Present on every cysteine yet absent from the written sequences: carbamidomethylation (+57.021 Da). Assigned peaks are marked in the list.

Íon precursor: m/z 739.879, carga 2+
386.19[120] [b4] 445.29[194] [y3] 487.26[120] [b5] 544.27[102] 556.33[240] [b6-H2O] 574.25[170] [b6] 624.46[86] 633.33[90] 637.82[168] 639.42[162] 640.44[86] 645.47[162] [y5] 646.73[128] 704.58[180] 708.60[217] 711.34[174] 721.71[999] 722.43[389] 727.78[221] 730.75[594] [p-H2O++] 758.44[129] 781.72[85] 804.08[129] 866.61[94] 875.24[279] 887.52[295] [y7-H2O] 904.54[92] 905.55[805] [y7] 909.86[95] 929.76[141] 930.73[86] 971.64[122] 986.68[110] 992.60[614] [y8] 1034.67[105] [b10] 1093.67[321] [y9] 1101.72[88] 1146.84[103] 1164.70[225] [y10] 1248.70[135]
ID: DAQATSPYSIFIR[Label:13C(6)15N(4)]
ID confidence: 0.99
Other contenders: none close
PTMs: a heavy SILAC label on R13 | Explained intensity: 46% | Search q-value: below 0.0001 | Protein's organism: Staphylococcus aureus | Order not fixed by the main ion series: D1-Q3, P7-Y8, S9-I10, F11-R13

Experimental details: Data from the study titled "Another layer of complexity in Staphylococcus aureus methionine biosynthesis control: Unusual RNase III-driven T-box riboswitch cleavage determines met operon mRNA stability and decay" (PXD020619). The sample derives from Staphylococcus aureus subsp. aureus str. Newman. The sample: strain: Newman; material: cells; medium: chemically defined medium without methionine; treatment: methionine addition after methionine deprivation; dose: 10 mM methionine. Protein digestion was performed with trypsin. Fragment m/z values are accurate only to about 0.5.